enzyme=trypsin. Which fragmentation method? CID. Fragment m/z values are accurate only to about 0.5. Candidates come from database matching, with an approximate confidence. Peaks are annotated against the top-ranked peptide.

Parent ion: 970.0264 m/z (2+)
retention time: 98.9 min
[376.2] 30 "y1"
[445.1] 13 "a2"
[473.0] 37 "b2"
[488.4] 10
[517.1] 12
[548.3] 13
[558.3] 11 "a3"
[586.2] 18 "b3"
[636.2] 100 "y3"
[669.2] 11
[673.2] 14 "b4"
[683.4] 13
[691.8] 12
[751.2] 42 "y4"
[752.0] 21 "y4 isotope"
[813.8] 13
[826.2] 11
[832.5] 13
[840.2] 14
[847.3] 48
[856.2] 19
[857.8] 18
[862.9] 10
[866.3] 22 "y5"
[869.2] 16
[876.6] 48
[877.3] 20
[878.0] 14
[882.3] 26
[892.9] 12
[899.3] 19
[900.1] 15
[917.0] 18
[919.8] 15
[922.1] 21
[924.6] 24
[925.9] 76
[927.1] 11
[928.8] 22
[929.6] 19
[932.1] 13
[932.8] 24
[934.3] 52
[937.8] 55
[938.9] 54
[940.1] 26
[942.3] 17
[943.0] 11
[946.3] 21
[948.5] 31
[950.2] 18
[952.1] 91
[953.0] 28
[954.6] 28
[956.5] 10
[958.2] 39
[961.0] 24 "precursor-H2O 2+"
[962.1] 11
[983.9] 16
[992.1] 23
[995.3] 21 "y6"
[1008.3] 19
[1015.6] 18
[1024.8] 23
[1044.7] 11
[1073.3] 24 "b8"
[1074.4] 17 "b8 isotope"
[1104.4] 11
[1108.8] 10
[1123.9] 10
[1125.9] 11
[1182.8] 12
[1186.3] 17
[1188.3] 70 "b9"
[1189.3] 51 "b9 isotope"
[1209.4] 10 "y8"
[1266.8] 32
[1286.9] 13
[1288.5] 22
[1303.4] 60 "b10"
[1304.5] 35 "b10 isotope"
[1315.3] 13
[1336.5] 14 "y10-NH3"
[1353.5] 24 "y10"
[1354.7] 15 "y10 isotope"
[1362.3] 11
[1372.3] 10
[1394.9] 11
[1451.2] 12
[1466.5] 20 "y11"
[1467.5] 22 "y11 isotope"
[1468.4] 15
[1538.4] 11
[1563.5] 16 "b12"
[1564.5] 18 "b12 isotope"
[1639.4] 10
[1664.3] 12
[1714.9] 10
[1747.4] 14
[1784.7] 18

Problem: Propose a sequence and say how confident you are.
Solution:
  [TMT6plex]-NEISGTLEDDFLK[TMT6plex], 99%

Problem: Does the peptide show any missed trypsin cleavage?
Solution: There are none.

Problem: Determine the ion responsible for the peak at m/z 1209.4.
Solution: The peak at m/z 1209.4 is the ion y8, which here means the last 8 residues (TLEDDFLK), charge 1+.

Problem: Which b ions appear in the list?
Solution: b2, b3, b4, b8, b9, b10 and b12.

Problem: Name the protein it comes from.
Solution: Uncharacterized protein NKAPD1 (NKAPD1, Q6ZUT1), residues 77 to 89.